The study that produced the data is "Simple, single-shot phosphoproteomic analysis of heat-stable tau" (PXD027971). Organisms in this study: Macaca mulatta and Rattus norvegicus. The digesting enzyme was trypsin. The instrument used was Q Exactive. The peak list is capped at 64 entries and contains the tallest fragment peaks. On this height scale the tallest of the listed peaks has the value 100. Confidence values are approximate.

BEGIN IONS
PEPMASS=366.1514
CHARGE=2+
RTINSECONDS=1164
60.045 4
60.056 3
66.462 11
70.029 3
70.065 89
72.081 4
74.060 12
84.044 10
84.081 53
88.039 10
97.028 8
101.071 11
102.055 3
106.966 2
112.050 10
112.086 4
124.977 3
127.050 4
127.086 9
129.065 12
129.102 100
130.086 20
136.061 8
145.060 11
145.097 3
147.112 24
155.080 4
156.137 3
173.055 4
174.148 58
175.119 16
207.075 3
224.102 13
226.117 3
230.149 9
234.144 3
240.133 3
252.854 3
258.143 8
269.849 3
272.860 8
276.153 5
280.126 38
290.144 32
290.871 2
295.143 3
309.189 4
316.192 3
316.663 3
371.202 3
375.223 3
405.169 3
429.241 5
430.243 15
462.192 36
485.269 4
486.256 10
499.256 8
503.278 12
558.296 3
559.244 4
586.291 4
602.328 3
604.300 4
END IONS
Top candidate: DGPGDDR (95%)
Modifications: none
Elemental formula: C27H42N10O14
Mass error: +0.1 ppm
Backbone bonds with an ion: 5 of 6
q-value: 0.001
Precursor neutral mass: 730.288 Da
Ions assigned: y1 at 175.119, y2 at 290.144, y3 at 405.169, y4 at 462.192, y5 at 559.244, y5^2 at 280.126, b2 at 173.055, a1 at 88.039, a2 at 145.060, imm. P at 70.065, imm. R-NH3 at 112.086